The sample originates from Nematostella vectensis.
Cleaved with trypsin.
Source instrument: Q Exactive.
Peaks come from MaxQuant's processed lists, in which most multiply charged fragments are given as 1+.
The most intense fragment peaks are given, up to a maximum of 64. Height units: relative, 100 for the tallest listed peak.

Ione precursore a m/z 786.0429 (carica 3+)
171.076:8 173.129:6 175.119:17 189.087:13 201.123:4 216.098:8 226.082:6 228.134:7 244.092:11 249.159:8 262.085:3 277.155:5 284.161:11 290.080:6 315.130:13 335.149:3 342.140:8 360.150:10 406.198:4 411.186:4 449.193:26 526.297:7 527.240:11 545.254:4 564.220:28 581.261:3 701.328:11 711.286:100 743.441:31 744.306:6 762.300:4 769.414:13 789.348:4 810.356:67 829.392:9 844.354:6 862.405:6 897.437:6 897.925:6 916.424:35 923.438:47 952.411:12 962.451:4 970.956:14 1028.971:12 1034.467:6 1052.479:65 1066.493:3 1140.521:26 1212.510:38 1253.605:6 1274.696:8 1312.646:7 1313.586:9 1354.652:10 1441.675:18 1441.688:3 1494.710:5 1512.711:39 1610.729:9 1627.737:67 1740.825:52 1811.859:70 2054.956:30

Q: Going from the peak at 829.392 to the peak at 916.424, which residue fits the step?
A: A gap of 87.032 fits serine (S), residue mass 87.032.

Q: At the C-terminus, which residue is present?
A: Arginine [R].

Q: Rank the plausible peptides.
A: TSLNEALDASTLSHSQNSGGGPGR
Confidence: 0.99
Other contenders: none found

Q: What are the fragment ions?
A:
171.076	b2-18
173.129	int. SL-28
175.119	y1
189.087	b2
201.123	int. SL
216.098	int. SQ
226.082	int. NE-18
228.134	int. LN
244.092	int. NE
284.161	b3-18
315.130	int. NEA
406.198	y9-18^2
527.240	y11^2
545.254	b5
701.328	y8
829.392	y9
862.405	y18-17^2
897.437	b9-18
897.925	y19-17^2
916.424	y10
962.451	y20-17^2
970.956	y20^2
1140.521	y12
1253.605	y13
1354.652	y14
1441.675	y15
1494.710	y16-18
1512.711	y16
1610.729	y17-17
1627.737	y17
1740.825	y18
1811.859	y19
2054.956	y21

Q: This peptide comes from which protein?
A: Conserved oligomeric Golgi complex subunit 5 helical domain-containing protein (NEMVEDRAFT_v1g98402, A7RYX8), residues 79 to 102.

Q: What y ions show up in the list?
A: y1, y8, y9, y10, y11, y12, y13, y14, y15, y16, y17, y18, y19, y20 and y21.

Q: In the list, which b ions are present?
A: b2 and b5.